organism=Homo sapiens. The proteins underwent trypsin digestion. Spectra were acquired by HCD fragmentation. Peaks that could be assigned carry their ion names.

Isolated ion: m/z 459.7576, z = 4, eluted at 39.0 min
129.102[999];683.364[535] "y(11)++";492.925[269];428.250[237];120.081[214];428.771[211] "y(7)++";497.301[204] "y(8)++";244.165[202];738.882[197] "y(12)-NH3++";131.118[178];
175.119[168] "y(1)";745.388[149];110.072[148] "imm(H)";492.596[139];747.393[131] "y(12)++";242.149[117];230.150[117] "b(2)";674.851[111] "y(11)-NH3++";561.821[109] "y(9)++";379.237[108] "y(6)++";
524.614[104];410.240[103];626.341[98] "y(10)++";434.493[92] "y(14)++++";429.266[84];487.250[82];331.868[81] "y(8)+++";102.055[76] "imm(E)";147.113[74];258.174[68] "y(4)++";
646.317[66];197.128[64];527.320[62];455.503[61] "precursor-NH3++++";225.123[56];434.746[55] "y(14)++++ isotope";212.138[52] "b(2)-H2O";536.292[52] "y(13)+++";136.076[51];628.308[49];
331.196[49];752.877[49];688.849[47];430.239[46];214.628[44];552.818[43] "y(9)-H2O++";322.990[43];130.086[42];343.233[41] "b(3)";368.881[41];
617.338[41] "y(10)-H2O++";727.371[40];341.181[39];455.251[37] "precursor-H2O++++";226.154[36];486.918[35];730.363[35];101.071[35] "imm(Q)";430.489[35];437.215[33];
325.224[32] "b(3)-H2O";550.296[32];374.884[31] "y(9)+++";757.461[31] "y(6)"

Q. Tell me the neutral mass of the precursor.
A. Evaluating 4 × (m/z − 1.00728) gives 1835.001 Da.

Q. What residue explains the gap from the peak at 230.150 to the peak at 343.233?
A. It works out to 113.083, which fits leucine or isoleucine (L/I) (residue mass 113.084).

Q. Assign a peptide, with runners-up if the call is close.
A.
- TKLQNEEHVIEALRR [high, 99%]